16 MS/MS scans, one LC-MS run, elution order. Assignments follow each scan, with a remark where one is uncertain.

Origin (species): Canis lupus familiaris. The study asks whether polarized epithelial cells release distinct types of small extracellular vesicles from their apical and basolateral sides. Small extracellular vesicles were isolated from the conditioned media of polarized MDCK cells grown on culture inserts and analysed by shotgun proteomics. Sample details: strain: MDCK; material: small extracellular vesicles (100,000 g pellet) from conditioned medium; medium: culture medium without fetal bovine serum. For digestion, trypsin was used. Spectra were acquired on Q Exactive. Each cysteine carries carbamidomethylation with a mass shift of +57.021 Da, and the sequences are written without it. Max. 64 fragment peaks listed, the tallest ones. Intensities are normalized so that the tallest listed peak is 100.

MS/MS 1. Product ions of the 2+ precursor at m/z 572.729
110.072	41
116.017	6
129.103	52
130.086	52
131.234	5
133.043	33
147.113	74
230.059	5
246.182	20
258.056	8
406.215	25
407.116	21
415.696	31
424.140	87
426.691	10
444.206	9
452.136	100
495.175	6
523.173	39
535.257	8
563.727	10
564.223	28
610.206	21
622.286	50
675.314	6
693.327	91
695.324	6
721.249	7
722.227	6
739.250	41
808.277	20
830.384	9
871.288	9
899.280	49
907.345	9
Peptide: none found

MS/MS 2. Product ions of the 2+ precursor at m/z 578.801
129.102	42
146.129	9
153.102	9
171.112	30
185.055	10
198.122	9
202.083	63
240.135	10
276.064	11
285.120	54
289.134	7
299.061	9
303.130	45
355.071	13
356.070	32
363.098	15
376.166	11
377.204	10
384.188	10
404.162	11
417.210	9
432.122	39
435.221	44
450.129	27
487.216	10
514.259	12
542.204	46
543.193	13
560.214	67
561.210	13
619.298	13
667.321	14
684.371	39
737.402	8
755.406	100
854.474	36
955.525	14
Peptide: SNTVAGLHTEK, 99%
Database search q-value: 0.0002
Order not shown by the fragments: S1-N2, G6-L7, T9-K11
Peak annotations: 129.102 -> y1-H2O, 171.112 -> internal-VA, 185.055 -> b2-NH3, 202.083 -> b2, 285.120 -> b3-H2O, 303.130 -> b3, 377.204 -> y3, 384.188 -> b4-H2O, 514.259 -> y4, 684.371 -> y6, 737.402 -> y7-H2O, 755.406 -> y7, 854.474 -> y8, 955.525 -> y9

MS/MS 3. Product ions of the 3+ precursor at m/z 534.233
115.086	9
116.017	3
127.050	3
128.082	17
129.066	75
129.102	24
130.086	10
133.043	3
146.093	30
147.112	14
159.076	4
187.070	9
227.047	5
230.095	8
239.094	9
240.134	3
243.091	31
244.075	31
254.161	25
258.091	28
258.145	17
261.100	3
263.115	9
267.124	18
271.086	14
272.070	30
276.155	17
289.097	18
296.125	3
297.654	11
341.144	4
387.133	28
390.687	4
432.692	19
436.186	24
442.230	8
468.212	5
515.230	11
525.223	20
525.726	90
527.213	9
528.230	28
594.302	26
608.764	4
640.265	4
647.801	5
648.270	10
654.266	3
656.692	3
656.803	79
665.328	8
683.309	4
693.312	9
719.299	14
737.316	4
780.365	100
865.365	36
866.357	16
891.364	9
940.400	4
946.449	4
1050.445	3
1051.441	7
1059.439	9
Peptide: QCPRPAGDADPCEK, 99%
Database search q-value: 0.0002
Order not shown by the fragments: Q1-C2, P3-R4, P5-A6, G7-D8
Peak annotations: 129.066 -> internal-AG, 129.102 -> y1-H2O, 130.086 -> y1-NH3, 133.043 -> immonium C(cam), 147.112 -> y1, 159.076 -> internal-DA-CO, 187.070 -> internal-DA, 230.095 -> internal-CP-CO, 254.161 -> internal-PR, 258.091 -> internal-CP, 258.145 -> y2-H2O, 261.100 -> a2, 263.115 -> b4-NH3++, 267.124 -> y4++, 271.086 -> b2-H2O, 272.070 -> b2-NH3, 276.155 -> y2, 289.097 -> b2, 341.144 -> internal-PAGD, 387.133 -> internal-PCE, 432.692 -> b8-H2O++, 436.186 -> y3, 468.212 -> b9-H2O++, 515.230 -> y4-H2O, 525.223 -> b4-NH3, 525.726 -> b10-H2O++, 527.213 -> internal-PAGDAD, 528.230 -> precursor-H2O+++, 594.302 -> internal-PRPAGD, 647.801 -> y12-H2O++, 648.270 -> y5, 654.266 -> b12-H2O++, 656.803 -> y12++, 693.312 -> b6-NH3, 719.299 -> y6, 865.365 -> b8-NH3, 891.364 -> y8, 1050.445 -> b10-H2O, 1051.441 -> b10-NH3, 1059.439 -> y10

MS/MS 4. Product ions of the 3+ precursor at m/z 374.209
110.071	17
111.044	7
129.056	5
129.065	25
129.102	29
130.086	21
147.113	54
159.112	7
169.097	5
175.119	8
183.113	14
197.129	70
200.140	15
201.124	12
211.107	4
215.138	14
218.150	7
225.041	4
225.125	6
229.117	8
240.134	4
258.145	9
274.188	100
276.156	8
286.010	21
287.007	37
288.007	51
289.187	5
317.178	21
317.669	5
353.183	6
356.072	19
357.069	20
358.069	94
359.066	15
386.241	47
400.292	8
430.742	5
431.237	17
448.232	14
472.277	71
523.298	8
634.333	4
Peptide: not identified

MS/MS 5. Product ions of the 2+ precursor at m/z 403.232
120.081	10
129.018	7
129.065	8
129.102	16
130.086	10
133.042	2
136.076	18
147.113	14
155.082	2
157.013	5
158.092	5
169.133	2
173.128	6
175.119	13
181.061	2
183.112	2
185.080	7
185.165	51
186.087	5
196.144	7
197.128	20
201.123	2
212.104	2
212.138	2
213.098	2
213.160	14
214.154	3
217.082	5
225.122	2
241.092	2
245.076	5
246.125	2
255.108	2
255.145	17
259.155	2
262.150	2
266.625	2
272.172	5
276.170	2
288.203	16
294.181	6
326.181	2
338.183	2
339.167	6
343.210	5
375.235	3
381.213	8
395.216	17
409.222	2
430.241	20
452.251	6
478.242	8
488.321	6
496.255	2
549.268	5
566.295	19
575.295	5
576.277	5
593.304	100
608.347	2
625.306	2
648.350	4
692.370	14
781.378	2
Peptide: IVYSAPR, 98%
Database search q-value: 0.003
Order not shown by the fragments: none
Peak annotations: 136.076 -> immonium Y, 158.092 -> y1-NH3, 175.119 -> y1, 185.165 -> a2, 213.160 -> b2, 255.145 -> y2-NH3, 272.172 -> y2, 326.181 -> y3-NH3, 343.210 -> y3, 430.241 -> y4, 575.295 -> y5-H2O, 576.277 -> y5-NH3, 593.304 -> y5, 692.370 -> y6

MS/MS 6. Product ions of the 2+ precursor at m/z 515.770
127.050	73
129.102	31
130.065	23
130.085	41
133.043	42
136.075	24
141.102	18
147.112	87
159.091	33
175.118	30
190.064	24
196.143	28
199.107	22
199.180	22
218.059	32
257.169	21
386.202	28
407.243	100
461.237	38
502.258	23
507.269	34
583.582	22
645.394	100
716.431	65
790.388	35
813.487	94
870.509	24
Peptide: CGPASVQAIK, 90%
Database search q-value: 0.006
Order not shown by the fragments: S5-I9
Peak annotations: 129.102 -> y1-H2O, 130.085 -> y1-NH3, 133.043 -> a1, 147.112 -> y1, 190.064 -> a2, 218.059 -> b2, 386.202 -> internal-ASVQ, 407.243 -> y8++, 645.394 -> y6, 716.431 -> y7, 813.487 -> y8, 870.509 -> y9

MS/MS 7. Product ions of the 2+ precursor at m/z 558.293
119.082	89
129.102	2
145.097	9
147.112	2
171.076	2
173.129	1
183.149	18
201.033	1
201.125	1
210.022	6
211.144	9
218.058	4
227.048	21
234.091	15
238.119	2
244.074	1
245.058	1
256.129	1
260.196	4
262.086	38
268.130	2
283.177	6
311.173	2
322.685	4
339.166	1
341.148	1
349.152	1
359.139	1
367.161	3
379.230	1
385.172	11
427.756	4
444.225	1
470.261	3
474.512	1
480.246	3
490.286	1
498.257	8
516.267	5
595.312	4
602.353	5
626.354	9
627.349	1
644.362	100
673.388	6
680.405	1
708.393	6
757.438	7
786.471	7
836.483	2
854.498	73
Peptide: TCPLPGTELK, 99%
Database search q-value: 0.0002
Order not shown by the fragments: T1-C2, P5-G6, T7-E8
Peak annotations: 129.102 -> y1-H2O, 147.112 -> y1, 183.149 -> internal-PL-CO, 211.144 -> internal-PL, 234.091 -> a2, 238.119 -> internal-PGT-H2O, 244.074 -> b2-H2O, 256.129 -> internal-PGT, 260.196 -> y2, 262.086 -> b2, 322.685 -> y6++, 359.139 -> b3, 379.230 -> y7++, 385.172 -> internal-PGTE, 427.756 -> y8++, 490.286 -> y4, 498.257 -> internal-PGTEL, 595.312 -> internal-PLPGTE, 626.354 -> y6-H2O, 644.362 -> y6, 757.438 -> y7, 836.483 -> y8-H2O, 854.498 -> y8

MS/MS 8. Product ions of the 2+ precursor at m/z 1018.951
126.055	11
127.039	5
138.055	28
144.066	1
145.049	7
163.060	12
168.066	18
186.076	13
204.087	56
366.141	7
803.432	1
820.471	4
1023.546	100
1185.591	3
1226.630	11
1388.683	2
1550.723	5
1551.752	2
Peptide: none found

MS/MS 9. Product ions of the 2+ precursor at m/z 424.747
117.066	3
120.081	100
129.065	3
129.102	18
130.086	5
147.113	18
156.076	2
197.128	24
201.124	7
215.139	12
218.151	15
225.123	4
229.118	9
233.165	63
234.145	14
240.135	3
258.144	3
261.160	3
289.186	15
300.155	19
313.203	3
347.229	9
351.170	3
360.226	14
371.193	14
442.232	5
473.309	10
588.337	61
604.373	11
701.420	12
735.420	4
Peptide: FIDIAAAK, 99%
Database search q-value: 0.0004
Order not shown by the fragments: none
Peak annotations: 120.081 -> immonium F, 129.102 -> y1-H2O, 130.086 -> y1-NH3, 147.113 -> y1, 201.124 -> y2-NH3, 218.151 -> y2, 229.118 -> internal-ID, 233.165 -> a2, 261.160 -> b2, 289.186 -> y3, 300.155 -> internal-DIA, 360.226 -> y4, 371.193 -> internal-DIAA, 473.309 -> y5, 588.337 -> y6, 701.420 -> y7

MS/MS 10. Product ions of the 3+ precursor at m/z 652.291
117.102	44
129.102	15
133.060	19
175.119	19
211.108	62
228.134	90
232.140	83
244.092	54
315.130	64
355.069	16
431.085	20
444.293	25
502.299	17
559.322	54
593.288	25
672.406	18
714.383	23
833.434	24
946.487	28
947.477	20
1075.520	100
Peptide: no reliable match

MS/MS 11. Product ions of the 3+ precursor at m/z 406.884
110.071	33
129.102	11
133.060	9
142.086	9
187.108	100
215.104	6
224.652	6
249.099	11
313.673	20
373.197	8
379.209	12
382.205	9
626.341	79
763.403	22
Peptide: DVLQHPAWPR, 90%
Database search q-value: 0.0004
Order not shown by the fragments: D1-V2, L3-Q4, P6-R10
Peak annotations: 110.071 -> immonium H, 187.108 -> a2, 215.104 -> b2, 313.673 -> y5++, 379.209 -> internal-LQH, 382.205 -> y6++, 626.341 -> y5, 763.403 -> y6

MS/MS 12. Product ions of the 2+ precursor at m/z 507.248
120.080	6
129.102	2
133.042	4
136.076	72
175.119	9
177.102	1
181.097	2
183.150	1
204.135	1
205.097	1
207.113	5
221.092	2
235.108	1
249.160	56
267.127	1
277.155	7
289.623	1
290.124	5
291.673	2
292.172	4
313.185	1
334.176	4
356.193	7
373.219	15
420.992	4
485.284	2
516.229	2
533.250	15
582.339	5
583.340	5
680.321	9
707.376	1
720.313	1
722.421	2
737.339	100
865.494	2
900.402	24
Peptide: LYGFCPTR, 99%
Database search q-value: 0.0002
Order not shown by the fragments: P6-T7
Peak annotations: 120.080 -> immonium F, 133.042 -> immonium C(cam), 136.076 -> immonium Y, 175.119 -> y1, 177.102 -> internal-GF-CO, 205.097 -> internal-GF, 221.092 -> internal-YG, 249.160 -> a2, 267.127 -> y4++, 277.155 -> b2, 334.176 -> b3, 356.193 -> y3-NH3, 373.219 -> y3, 533.250 -> y4, 680.321 -> y5, 720.313 -> b6-H2O, 737.339 -> y6, 900.402 -> y7

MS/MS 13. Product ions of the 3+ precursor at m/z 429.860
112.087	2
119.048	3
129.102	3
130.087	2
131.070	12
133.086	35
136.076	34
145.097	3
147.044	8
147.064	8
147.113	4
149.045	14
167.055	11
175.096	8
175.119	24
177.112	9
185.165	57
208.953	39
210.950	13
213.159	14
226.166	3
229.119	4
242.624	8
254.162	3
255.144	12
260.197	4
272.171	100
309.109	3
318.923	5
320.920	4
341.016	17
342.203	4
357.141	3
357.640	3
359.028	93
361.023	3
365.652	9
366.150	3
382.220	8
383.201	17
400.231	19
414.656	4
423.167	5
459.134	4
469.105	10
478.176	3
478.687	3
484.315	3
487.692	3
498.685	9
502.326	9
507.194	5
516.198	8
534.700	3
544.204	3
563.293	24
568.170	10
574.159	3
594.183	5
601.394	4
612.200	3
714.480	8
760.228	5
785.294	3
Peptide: no peptide assigned

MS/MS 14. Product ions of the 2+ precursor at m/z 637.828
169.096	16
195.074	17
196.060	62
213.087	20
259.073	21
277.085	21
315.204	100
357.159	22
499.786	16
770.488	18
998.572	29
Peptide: EM(ox)PMQTLIPAK, 90%
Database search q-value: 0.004
Order not shown by the fragments: E1-M2, P3-M4, Q5-I8, P9-K11
Peak annotations: 169.096 -> internal-PA, 213.087 -> b2-CH4SO, 259.073 -> b2-H2O, 277.085 -> b2, 315.204 -> y3, 357.159 -> internal-PMQ, 499.786 -> y9++, 770.488 -> y7, 998.572 -> y9

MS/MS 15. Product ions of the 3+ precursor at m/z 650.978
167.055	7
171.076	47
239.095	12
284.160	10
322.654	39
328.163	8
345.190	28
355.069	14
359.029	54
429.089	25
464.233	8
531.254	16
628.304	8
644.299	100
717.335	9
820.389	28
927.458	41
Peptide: no reliable match

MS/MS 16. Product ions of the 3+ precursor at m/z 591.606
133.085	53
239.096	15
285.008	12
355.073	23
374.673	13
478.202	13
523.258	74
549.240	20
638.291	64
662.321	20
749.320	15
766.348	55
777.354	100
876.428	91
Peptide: (pyro)-QQTHALDVMQDSFNR, 99%
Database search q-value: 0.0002
Order not shown by the fragments: Q1-H4, S12-R15
Peak annotations: 374.673 -> y6-H2O++, 478.202 -> b4, 523.258 -> y4, 549.240 -> b5, 638.291 -> y5, 662.321 -> b6, 749.320 -> y6-NH3, 766.348 -> y6, 777.354 -> b7, 876.428 -> b8